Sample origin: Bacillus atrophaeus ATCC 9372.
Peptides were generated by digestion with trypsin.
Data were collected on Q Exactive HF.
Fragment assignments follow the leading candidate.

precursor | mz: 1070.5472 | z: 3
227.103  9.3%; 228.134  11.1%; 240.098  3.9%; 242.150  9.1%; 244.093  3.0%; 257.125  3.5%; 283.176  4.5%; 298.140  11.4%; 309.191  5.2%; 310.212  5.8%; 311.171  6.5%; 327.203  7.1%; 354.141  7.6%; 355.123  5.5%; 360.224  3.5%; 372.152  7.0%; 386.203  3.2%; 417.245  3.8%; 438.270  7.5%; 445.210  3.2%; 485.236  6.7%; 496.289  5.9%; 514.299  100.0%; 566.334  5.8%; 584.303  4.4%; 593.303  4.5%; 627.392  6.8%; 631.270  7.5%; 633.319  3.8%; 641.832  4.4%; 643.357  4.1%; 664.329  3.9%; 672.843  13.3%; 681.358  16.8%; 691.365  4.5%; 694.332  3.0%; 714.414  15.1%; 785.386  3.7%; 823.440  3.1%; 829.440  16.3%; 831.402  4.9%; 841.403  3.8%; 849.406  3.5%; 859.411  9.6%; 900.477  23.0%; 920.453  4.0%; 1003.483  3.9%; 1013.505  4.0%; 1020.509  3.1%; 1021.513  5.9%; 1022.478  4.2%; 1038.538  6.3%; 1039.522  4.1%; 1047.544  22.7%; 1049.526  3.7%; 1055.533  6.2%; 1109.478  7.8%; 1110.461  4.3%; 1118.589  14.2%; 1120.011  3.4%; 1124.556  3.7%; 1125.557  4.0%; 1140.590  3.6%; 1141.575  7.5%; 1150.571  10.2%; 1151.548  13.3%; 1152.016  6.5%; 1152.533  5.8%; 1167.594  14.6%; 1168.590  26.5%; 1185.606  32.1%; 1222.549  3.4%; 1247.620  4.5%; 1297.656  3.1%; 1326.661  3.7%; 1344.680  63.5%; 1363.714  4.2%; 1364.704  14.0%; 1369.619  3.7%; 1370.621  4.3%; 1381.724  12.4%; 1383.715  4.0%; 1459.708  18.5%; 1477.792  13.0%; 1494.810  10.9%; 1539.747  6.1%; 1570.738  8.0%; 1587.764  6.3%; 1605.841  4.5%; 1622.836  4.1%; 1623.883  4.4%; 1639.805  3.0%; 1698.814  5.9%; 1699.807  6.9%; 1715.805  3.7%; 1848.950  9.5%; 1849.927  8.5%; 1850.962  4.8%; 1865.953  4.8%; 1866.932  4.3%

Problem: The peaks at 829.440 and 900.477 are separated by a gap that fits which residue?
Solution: The spacing of 71.037 matches alanine (A), whose residue mass is 71.037.

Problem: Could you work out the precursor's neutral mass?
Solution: (m/z − 1.00728) × 3 = 3208.620 Da.

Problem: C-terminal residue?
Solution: Lysine, i.e. K.

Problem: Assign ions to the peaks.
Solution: 360.22 is y4, 417.25 is y5, 514.30 is y6, 714.41 is y8, 829.44 is y9, 900.48 is y10, 1047.54 is y11, 1118.59 is y12, 1247.62 is y13, 1344.68 is y14, 672.84 is y14++, 1459.71 is y15, 1587.76 is y16, 228.13 is b2, 327.20 is b3, 823.44 is b7, 1038.54 is b9, 1185.61 is b10, 593.30 is b10++, 641.83 is b11++, 1381.72 is b12, 691.37 is b12++, 1494.81 is b13, 1865.95 is b16, 1326.66 is y14-H2O, 664.33 is y14-NH3++, 1570.74 is y16-NH3, 785.39 is y16-H2O++, 849.41 is y17-H2O++, 309.19 is b3-H2O, 643.36 is b6-NH3, 920.45 is b8-NH3, 1021.51 is b9-NH3, 1167.59 is b10-H2O, 584.30 is b10-H2O++, 633.32 is b11-NH3++, 1363.71 is b12-H2O, 1364.70 is b12-NH3, 1477.79 is b13-NH3, 1605.84 is b14-NH3, 227.10 is int(PE), 242.15 is int(IQ), 244.09 is int(QD), 257.13 is int(QQ), 298.14 is int(PEA), 310.21 is int(PVI), 311.17 is int(PGGV), 372.15 is int(QQD), 438.27 is int(PVIQ), 445.21 is int(PEAF), 485.24 is int(IQQD), 631.27 is int(PEAFAD), 681.36 is int(PVIQQD)

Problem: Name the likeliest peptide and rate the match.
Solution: QVVPVHYNTFPVIQQDPEAFADSLPGGVGK
Reliability: 0.99
Competing matches: nothing close

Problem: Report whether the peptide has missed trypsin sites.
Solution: No missed sites.

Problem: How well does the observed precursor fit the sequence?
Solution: Expected m/z 1070.5470; deviation +0.1 ppm.

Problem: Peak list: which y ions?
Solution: y4, y5, y6, y8, y9, y10, y11, y12, y13, y14, y15 and y16.

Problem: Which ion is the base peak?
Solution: m/z: 514.299 | Ion: y6 | Description: the last 6 residues (PGGVGK), charge 1+